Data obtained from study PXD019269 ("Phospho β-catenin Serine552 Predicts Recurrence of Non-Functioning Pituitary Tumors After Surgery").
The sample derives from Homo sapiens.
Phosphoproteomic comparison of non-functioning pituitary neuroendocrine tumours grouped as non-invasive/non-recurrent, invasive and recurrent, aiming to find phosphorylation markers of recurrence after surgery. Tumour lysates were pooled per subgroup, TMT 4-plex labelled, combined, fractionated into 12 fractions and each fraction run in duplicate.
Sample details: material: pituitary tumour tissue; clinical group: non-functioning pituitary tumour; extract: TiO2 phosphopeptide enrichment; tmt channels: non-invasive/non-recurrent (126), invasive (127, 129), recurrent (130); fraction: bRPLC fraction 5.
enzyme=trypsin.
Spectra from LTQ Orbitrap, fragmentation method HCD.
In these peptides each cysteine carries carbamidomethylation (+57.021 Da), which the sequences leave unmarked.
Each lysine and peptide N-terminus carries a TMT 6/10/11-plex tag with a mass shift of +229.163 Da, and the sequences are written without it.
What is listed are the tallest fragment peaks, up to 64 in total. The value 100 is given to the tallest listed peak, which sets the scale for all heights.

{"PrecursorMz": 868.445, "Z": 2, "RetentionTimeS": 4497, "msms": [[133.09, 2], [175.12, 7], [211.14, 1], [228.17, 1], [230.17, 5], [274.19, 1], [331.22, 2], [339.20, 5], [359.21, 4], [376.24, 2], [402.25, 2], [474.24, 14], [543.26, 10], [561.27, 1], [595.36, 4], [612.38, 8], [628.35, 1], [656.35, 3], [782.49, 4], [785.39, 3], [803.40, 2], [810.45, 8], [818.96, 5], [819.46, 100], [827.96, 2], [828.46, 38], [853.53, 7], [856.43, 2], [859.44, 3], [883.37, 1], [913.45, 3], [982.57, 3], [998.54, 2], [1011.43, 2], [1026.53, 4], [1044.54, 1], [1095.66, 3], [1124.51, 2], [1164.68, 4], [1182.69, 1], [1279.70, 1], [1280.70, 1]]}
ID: EDS[Phospho]LEAGLPLQVR
Confidence: near certain, 99%
Elemental formula: C69[13C]4H124N18[15N]O27P
Protein match: Chromogranin-A (CHGA, P10645)
Taxon: Homo sapiens
Precursor neutral mass: 1734.875 Da
Ions assigned:
y1	175.12
LP internal	211.14
intact tag	230.17
y2	274.19
a1	331.22
PLQ internal	339.20
b1	359.21
y3	402.25
b2	474.24
b3-H3PO4	543.26
y5-NH3	595.36
y5	612.38
b4-H3PO4	656.35
y7	782.49
b5-H3PO4	785.39
precursor-H3PO4 2+	819.46
y8	853.53
b6-H3PO4	856.43
precursor-H2O 2+	859.44
b5	883.37
b7-H3PO4	913.45
y9	982.57
b7	1011.43
b8-H3PO4	1026.53
y10	1095.66
b8	1124.51
y11-H3PO4	1164.68
y12-H3PO4	1279.70
y12-H3PO4 13C	1280.70